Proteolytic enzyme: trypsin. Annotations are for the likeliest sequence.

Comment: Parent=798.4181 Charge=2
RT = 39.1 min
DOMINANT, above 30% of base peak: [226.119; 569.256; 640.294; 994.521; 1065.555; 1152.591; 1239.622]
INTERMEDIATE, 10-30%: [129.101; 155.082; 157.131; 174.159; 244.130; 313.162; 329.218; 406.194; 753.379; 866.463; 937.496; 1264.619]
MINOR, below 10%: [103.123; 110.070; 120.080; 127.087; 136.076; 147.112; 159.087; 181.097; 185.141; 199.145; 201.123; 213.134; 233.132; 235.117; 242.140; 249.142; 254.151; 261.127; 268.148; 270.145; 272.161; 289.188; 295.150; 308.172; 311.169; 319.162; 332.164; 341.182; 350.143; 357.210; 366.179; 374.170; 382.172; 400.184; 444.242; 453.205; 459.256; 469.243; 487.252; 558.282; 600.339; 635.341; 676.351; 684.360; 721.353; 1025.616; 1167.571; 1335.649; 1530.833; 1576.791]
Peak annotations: y1 +K 147.112 | y3 +GD 319.162 | y4 +S 406.194 | y5 +Y 569.256 | y6 +A 640.294 | y7 +I 753.379 | y8 +L 866.463 | y9 +A 937.496 | y10 +G 994.521 | y11 +A 1065.555 | y12 +S 1152.591 | y13 +S 1239.622 | b3 +ATA 244.130 | b4 +I 357.210 | b5 +S 444.242 | y1-H2O 129.101 | b2-H2O 155.082 | b3-H2O 226.119 | a4 329.218 | internal IS 201.123 | internal AIS-H2O 254.151 | internal AIS 272.161 | Y immonium 136.076
Proposed peptide: ATAISSAGALIAYSGDK
Certainty: confident
Alternative assignments: none
Precursor mass error: +0.9 ppm; Intensity explained: 73%; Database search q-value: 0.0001; Neutral mass: 1594.822 Da